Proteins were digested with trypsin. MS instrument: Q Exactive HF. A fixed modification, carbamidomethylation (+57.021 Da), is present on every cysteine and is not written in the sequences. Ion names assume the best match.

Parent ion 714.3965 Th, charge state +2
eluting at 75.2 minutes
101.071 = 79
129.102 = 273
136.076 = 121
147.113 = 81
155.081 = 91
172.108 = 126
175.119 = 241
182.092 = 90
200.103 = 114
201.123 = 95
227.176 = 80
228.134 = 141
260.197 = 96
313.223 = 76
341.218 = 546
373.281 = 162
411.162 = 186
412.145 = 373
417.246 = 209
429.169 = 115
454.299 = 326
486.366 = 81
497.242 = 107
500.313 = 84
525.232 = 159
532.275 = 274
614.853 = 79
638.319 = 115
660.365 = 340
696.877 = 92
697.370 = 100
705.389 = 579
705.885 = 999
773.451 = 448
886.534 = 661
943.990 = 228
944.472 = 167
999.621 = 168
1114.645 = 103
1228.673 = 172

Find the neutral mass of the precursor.
Applying (m/z − 1.00728) × 2 yields 1426.778 Da.

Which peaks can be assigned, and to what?
101.071 a1+, 172.108 a2+, 175.119 y1+, 182.092 b2-H2O+, 200.103 b2+, 227.176 int IL, 411.162 b4-H2O+, 412.145 b4-NH3+, 417.246 y3+, 429.169 b4+, 500.313 y8++, 525.232 b5-NH3+, 532.275 y4+, 614.853 y10++, 638.319 b6-NH3+, 660.365 y5+, 705.389 prec-H2O++, 705.885 prec-NH3++, 773.451 y6+, 886.534 y7+, 999.621 y8+, 1114.645 y9+

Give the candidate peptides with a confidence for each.
  QANDILLKDIER (almost certain, 99%)